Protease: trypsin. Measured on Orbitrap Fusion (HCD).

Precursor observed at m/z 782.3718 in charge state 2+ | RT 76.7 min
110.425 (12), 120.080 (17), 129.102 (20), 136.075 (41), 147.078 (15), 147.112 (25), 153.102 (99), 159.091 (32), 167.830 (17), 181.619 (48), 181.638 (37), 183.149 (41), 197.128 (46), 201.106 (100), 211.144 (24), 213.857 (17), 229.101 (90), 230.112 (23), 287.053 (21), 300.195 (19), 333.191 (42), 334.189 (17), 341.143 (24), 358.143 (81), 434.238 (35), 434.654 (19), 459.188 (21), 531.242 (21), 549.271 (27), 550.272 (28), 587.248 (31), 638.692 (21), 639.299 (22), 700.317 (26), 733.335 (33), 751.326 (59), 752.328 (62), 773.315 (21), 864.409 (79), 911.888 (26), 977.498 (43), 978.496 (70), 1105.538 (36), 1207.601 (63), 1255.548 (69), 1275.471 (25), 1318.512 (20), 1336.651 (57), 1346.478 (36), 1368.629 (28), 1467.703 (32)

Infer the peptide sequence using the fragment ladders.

The neutral mass of the precursor (m/z 782.3718, 2+) is 1562.729 Da.

y series, reading in from the C-terminus, initial value water plus a proton (19.018):
y1 147.112: +128.094 = K
y2 333.191: +186.079 = W
y3 434.238: +101.047 = T
y4 549.271: +115.033 = D
y6 751.326: +202.055 = a gap, perhaps D + S
y7 864.409: +113.083 = L/I
y8 977.498: +113.089 = L/I
y9 1105.538: +128.040 = Q
From the final y ion to the whole peptide (MH+): 458.20 = a gap (residues unknown)

The b series goes from the N-terminus, and its starting value is a proton (1.007):
b2 229.101: +228.094 = a gap, perhaps D + L/I, or E + V, or M + P, or N + N
b3 358.143: +129.042 = E
b4 459.188: +101.045 = T
b5 587.248: +128.060 = Q

Result: [228.094 Da]ETQLL[202.055 Da]DTWK, incomplete where a mass is shown. Read L as L or I.

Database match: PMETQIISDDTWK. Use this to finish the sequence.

Gap 228.094 -> PM (228.093)
Gap 202.055 -> SD (202.059)
The peptide's calculated mass is 1562.729 Da.

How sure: 0.99
Fragment assignments: a2 201.106, b2 229.101, b3 358.143, y7 864.409, y6 751.326, y8 977.498, y2 333.191, y9 1105.538, y3 434.238, W immonium 159.091, b5 587.248, y4 549.271, y1 147.112, b4 459.188, y1-H2O 129.102